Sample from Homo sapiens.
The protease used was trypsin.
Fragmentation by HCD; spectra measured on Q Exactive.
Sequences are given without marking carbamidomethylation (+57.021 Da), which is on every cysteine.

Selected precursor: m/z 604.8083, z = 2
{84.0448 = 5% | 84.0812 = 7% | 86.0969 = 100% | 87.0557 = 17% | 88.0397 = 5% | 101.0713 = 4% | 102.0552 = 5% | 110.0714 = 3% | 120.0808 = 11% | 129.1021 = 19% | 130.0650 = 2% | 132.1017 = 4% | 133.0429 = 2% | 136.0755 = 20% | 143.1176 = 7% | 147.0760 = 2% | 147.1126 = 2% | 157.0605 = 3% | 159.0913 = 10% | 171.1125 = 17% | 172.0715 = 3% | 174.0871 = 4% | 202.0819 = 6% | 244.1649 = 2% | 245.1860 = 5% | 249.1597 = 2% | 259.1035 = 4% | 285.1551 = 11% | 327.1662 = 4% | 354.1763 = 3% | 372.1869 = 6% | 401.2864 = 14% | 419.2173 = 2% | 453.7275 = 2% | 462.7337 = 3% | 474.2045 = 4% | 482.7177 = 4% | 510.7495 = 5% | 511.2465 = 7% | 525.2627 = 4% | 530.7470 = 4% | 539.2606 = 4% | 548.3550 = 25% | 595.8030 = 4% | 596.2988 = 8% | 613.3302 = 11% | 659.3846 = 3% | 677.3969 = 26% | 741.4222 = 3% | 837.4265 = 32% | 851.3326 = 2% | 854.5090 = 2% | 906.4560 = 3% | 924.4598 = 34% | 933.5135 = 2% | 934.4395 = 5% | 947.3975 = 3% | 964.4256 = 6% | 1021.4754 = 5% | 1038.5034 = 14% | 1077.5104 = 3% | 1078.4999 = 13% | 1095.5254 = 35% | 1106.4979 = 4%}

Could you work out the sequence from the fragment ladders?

The 2+ precursor at m/z 604.8083 corresponds to a neutral mass of 1207.602 Da.

Reading from the C-terminal end, the y series starts at water plus a proton (19.018):
y1 132.1017: +113.0839 = L/I
y2 245.1860: +113.0843 = L/I
y3 401.2864: +156.1004 = R
y4 548.3550: +147.0686 = F
y5 677.3969: +129.0419 = E
y6 837.4265: +160.0296 = C(+57.02)
y7 924.4598: +87.0333 = S
y8 1038.5034: +114.0436 = N
y9 1095.5254: +57.0220 = G
Gap from the last y ion to MH+: 113.08 = L/I

The b series goes from the N-terminus, and its starting value is a proton (1.007):
b2 171.1125: +170.1052 = perhaps A + V, or G + L/I (order unknown)
b3 285.1551: +114.0426 = N
b4 372.1869: +87.0318 = S
b(n) 964.4256: +592.2387 = a stretch that the mass alone does not identify
b(n) 1077.5104: +113.0848 = L/I
Delta (MH+ - H2O - last b): 113.09 = L/I

Sequence matched: LGNSCEFRLL (theoretical mass 1207.602 Da). These steps cannot tell L from I.

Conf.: 99%
Fragment matches: 86.0969 is immonium L/I | 1095.5254 is y9 | 924.4598 is y7 | 837.4265 is y6 | 677.3969 is y5 | 548.3550 is y4 | 171.1125 is b2 | 87.0557 is immonium N | 401.2864 is y3 | 1038.5034 is y8 | 1078.4999 is y9-NH3 | 285.1551 is b3 | 120.0808 is immonium F | 596.2988 is precursor-NH3++ | 143.1176 is a2 | 511.2465 is y8-NH3++ | 202.0819 is int(NS) | 372.1869 is b4 | 964.4256 is b8 | 245.1860 is y2 | 510.7495 is y8-H2O++ | 84.0448 is immonium E-H2O | 102.0552 is immonium E | 1021.4754 is y8-NH3 | 595.8030 is precursor-H2O++ | 259.1035 is int(GNS) | 539.2606 is b9++ | 530.7470 is b9-NH3++ | 174.0871 is int(NS-CO) | 482.7177 is b8++ | 132.1017 is y1 | 474.2045 is b8-NH3++ | 172.0715 is int(GN) | 659.3846 is y5-H2O | 462.7337 is y7++ | 906.4560 is y7-H2O | 1077.5104 is b9 | 354.1763 is b4-H2O | 947.3975 is b8-NH3 | 453.7275 is y7-H2O++ | 419.2173 is y6++ | 133.0429 is immonium C(cam)